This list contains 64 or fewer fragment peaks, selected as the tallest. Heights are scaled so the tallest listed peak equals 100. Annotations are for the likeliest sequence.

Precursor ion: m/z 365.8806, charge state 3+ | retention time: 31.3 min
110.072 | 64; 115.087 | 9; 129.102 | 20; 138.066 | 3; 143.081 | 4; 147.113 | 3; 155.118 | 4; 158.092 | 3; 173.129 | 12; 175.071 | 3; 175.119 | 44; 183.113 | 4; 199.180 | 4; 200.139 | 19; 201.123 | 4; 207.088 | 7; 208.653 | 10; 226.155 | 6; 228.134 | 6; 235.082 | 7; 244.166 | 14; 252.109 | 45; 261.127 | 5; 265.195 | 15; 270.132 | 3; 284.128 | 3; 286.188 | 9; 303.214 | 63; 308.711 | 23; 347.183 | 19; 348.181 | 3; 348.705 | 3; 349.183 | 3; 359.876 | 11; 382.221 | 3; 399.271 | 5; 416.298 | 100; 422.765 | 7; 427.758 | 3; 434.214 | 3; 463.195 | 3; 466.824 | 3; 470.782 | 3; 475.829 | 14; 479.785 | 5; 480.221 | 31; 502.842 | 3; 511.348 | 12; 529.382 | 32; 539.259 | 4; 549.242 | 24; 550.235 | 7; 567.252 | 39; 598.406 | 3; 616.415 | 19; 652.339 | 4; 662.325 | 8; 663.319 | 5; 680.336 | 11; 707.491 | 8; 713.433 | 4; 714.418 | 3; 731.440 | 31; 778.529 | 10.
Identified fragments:
110.07,H immonium
158.09,y1-17
173.13,internal SL-28
175.12,y1
183.11,internal SL-18
200.14,y3-17^2
201.12,internal SL
208.65,y3^2
228.13,internal NL
235.08,b2-17
252.11,b2
265.20,y4^2
284.13,b5^2
286.19,y2-17
303.21,y2
308.71,y5^2
347.18,b3-18
359.88,p-18^3
399.27,y3-17
416.30,y3
422.77,y7^2
463.20,b4-17
470.78,y8-18^2
479.79,y8^2
480.22,b4
529.38,y4
539.26,a5
549.24,b5-18
567.25,b5
598.41,y5-18
616.42,y5
652.34,a6
662.33,b6-18
680.34,b6
713.43,y6-18
714.42,y6-17
731.44,y6
Proposed sequence: HNLN[+0.9840]SLIKR - 0.99
PTMs: deamidation on N4; Molecular formula: C47H82N16O14; Monoisotopic mass: 1094.6196 Da; Precursor mass error: +0.3 ppm; From protein: HLA class II histocompatibility antigen, DQ alpha 1 chain (HLA-DQA1, P01909); Position in protein: 93-101; Taxon: Homo sapiens; Measured neutral mass: 1094.620 Da

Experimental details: The origin of the sample is Homo sapiens. Proteins were cut into peptides with trypsin. Which fragmentation method? HCD.